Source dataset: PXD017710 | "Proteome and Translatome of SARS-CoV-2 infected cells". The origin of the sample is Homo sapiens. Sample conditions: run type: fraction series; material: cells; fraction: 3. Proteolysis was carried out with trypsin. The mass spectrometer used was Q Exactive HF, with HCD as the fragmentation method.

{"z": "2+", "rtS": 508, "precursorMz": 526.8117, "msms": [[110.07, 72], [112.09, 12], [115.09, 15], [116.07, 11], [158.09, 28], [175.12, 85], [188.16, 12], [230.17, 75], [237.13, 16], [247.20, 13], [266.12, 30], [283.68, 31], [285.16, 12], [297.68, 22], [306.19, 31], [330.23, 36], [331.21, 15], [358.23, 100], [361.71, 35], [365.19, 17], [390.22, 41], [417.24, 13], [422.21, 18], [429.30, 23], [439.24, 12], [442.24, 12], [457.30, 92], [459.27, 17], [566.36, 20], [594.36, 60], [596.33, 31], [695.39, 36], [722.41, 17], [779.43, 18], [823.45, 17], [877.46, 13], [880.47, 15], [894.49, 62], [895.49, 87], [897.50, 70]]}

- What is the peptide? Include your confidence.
  [TMT6plex]-QVHQGVR
Probability correct: 99%

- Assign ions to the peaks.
  110.07 = immonium H, 112.09 = immonium R-NH3, 158.09 = y1-NH3, 175.12 = y1, 230.17 = cleaved tag, 237.13 = internal VH, 266.12 = internal HQ, 285.16 = internal QGV, 330.23 = a1, 331.21 = y3, 358.23 = b1, 361.71 = b4 2+, 365.19 = internal VHQ, 390.22 = b5 2+, 422.21 = internal VHQG, 429.30 = a2, 442.24 = y4-NH3, 457.30 = b2, 459.27 = y4, 566.36 = a3, 594.36 = b3, 596.33 = y5, 695.39 = y6, 722.41 = b4, 779.43 = b5

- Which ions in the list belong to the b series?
  b1, b2, b3, b4 and b5.